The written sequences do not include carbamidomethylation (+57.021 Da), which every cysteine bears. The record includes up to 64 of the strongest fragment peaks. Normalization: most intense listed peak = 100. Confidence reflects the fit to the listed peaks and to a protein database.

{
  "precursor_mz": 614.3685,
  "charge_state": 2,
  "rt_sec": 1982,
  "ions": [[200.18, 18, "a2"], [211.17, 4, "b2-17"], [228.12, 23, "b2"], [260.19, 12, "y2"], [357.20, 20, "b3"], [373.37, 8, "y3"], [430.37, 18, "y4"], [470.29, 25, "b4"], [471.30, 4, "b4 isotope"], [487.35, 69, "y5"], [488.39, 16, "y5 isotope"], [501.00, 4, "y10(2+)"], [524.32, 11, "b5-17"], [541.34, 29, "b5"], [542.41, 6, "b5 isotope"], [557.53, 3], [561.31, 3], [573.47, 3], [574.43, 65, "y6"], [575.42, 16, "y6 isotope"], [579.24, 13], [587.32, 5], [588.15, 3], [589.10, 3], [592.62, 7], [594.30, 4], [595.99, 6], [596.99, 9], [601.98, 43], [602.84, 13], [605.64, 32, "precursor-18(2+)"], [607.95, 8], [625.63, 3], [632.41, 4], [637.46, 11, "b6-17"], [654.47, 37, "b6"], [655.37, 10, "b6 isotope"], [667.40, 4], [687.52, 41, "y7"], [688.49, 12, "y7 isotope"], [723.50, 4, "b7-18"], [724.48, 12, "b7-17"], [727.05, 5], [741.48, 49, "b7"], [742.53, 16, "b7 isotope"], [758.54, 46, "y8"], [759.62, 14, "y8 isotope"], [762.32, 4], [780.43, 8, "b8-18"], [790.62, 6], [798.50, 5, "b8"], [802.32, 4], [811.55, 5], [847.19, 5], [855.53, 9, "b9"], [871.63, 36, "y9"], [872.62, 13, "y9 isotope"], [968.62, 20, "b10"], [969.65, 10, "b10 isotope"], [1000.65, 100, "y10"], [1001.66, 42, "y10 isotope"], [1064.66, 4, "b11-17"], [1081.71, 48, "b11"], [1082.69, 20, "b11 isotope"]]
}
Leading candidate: NIELALSGGLIK [99%]
Molecular formula: C55H98N14O17 | Monoisotopic mass: 1226.7234 Da | Precursor mass error: -0.8 ppm | Protein: Ribonuclease 3 (rnc, A0AAC9QVT4) | Position in protein: 139-150

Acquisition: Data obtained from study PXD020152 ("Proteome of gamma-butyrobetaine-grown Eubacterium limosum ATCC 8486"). Sample source (organism): Eubacterium limosum. The sample: strain: ATCC 8486; genome: CP019962.1; material: cells; treatment: gamma-butyrobetaine as growth substrate; dose: 50 mM; medium: defined anaerobic low salt medium. Enzyme used for proteolysis: trypsin. Acquired on Orbitrap Fusion. Fragments were measured at unit resolution, so match them within 0.5 m/z.